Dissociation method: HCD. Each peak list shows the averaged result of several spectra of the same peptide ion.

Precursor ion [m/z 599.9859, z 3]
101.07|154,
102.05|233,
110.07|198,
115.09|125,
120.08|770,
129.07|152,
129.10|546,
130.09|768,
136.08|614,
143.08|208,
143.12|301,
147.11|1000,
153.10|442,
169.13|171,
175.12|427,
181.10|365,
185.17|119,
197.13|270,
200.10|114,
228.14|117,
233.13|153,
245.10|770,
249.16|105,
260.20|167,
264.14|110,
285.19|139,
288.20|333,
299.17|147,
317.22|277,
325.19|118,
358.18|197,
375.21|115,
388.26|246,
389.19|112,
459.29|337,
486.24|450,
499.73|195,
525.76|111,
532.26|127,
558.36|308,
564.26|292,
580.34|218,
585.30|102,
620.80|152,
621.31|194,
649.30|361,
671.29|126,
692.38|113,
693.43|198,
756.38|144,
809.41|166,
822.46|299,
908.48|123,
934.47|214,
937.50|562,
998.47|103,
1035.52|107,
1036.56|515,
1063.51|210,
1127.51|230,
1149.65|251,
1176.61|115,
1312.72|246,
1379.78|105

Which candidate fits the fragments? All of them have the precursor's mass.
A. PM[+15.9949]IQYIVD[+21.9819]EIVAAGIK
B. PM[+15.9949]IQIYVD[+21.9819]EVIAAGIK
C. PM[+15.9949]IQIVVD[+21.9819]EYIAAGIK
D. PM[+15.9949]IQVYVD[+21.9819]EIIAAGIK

A, i.e. PM[+15.9949]IQYIVD[+21.9819]EIVAAGIK. b and y ions matched: 15 for A, 13 for B, 11 for C and 10 for D.

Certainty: 95%
Explained peaks: {"y1": 147.11, "b2": 245.10, "y1-NH3": 130.09, "immonium Y": 136.08, "y9": 937.50, "y1-H2O": 129.10, "y10": 1036.56, "b4": 486.24, "b2-CH4SO": 181.10, "b5": 649.30, "y5": 459.29, "y6": 558.36, "y3": 317.22, "y11": 1149.65, "y12": 1312.72, "y4": 388.26, "immonium E": 102.05, "b9": 1127.51, "b8-CH4SO": 934.47, "b9-CH4SO": 1063.51, "internal AA": 143.08, "b3": 358.18, "a5": 621.31, "y2": 260.20, "immonium Q": 101.07, "internal AG": 129.07, "internal VAAG": 299.17, "internal AA-CO": 115.09, "b10-CH4SO": 1176.61, "internal AAG": 200.10, "internal M[+15.9949]IQ": 389.19, "b5-CH4SO": 585.30}